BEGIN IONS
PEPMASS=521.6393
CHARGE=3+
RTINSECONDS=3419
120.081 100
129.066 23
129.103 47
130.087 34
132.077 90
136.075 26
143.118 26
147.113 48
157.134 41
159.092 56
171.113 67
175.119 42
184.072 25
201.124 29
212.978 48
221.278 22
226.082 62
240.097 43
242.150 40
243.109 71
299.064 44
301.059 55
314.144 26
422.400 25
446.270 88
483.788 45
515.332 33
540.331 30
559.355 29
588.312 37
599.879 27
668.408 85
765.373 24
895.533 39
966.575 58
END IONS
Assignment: NQAVALANLGHLTLK [0.99]
Mods: none
Calculated mass: 1561.8940 Da
Error: +1.3 ppm
Share of listed intensity explained: 37%
From protein: SH3 domain and tetratricopeptide repeats 2 (SH3TC2, A0A3Q1NCD6)
Position in protein: 969-983
Residues whose order the peaks leave open: N1-Q2, V4-A5, N8-L9, G10-L14
Explained peaks: {"668.408": "y6", "243.109": "b2", "226.082": "b2-NH3", "966.575": "y9", "147.113": "y1", "129.103": "y1-H2O", "483.788": "y9 2+", "242.150": "internal AVA", "895.533": "y8", "130.087": "y1-NH3", "540.331": "y10 2+", "314.144": "b3"}

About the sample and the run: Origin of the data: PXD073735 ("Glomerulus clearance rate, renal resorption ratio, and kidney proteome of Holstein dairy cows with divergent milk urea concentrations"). Sample organism: Bos taurus. Sample conditions: strain: German Holstein; material: kidney cortex and medulla; medium: total mixed ration, 15% crude protein. Protein digestion was performed with trypsin. Acquisition instrument: Q Exactive HF.